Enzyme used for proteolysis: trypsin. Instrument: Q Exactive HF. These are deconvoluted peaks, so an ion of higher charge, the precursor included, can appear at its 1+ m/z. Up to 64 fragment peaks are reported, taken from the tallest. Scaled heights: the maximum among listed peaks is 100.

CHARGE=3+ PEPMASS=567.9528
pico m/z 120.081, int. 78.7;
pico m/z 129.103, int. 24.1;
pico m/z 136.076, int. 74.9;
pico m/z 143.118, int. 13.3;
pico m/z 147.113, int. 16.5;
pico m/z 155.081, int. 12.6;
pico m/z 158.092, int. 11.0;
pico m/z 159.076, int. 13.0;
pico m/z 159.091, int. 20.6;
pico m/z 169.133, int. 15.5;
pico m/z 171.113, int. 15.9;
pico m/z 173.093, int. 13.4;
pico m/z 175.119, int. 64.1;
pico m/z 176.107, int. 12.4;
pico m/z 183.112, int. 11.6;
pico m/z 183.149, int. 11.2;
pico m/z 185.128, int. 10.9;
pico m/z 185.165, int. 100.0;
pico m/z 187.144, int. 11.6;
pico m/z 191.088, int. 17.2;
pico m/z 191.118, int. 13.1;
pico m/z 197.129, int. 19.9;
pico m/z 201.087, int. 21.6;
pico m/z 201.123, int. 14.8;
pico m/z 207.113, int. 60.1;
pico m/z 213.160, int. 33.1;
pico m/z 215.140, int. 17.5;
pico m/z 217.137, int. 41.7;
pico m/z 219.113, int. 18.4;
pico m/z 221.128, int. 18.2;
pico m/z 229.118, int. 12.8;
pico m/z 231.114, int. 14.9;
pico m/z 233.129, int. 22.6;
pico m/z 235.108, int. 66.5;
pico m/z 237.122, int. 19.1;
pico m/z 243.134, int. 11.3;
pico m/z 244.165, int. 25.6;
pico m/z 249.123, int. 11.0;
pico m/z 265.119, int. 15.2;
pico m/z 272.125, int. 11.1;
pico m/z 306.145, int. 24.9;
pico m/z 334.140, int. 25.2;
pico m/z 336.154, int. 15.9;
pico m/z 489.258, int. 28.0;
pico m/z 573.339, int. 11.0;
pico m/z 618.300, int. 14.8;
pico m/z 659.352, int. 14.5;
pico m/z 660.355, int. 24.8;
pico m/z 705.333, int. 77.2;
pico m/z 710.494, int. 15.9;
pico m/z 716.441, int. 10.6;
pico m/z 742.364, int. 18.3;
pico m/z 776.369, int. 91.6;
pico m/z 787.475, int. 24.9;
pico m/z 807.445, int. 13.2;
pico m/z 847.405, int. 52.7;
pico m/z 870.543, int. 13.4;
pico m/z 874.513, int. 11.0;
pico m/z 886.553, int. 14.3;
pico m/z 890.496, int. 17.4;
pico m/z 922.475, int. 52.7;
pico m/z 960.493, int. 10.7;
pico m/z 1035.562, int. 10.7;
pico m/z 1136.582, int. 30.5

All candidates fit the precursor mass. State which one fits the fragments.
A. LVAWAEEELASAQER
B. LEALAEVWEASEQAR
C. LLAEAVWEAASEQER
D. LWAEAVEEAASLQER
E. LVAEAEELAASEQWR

Best fit: E
Matched b and y fragment ions: 2 for A, 2 for B, 1 for C, 1 for D and 9 for E.

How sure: 99%
Interpreted peaks:
m/z 158.092: y1-NH3
m/z 159.091: imm(W)
m/z 175.119: y1
m/z 185.165: a2
m/z 213.160: b2
m/z 272.125: int AEA
m/z 489.258: y3
m/z 618.300: y4
m/z 705.333: y5
m/z 742.364: b7
m/z 776.369: y6
m/z 847.405: y7
m/z 960.493: y8